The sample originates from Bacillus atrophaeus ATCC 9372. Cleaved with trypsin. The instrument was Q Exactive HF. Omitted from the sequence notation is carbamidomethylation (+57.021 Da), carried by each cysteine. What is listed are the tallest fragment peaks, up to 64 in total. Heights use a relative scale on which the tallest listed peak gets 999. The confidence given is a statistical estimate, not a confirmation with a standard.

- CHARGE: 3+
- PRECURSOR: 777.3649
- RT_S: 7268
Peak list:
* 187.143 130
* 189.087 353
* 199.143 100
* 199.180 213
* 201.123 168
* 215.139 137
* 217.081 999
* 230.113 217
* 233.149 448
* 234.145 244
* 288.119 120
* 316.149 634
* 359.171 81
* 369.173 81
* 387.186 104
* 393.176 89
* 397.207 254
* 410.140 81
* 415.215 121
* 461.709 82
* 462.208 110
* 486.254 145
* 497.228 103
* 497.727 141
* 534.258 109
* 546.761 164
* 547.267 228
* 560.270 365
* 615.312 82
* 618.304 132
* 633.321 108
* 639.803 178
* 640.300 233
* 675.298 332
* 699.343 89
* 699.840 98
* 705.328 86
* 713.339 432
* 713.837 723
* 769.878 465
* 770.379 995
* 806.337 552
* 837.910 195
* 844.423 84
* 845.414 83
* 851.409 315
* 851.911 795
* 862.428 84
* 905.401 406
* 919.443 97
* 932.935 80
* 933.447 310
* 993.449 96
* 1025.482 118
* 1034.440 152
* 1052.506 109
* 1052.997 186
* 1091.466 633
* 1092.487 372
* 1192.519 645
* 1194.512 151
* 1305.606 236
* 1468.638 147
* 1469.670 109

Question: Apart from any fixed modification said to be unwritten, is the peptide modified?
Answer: No modifications to list.

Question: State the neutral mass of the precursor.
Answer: Computed: 2329.073 Da. Method: (m/z − 1.00728) × 3.

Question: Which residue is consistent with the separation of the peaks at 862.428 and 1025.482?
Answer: They sit 163.054 apart, and that matches tyrosine (Y) (residue mass 163.063).

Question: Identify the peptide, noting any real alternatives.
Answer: SEVVAFTQYLTGEVMDYYSK
P(correct): 99%

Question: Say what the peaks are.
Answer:
187.143 → internal-LT-CO
189.087 → a2
199.143 → internal-VV
215.139 → internal-LT
217.081 → b2
230.113 → internal-TQ
234.145 → y2
288.119 → internal-TGE
316.149 → b3
387.186 → internal-TGEV
393.176 → internal-TQY
397.207 → y3
415.215 → b4
486.254 → b5
560.270 → y4
615.312 → b6-H2O
633.321 → b6
675.298 → y5
806.337 → y6
844.423 → b8-H2O
862.428 → b8
905.401 → y7
1025.482 → b9
1034.440 → y8
1091.466 → y9
1192.519 → y10
1305.606 → y11

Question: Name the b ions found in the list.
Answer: b2, b3, b4, b5, b6, b8 and b9.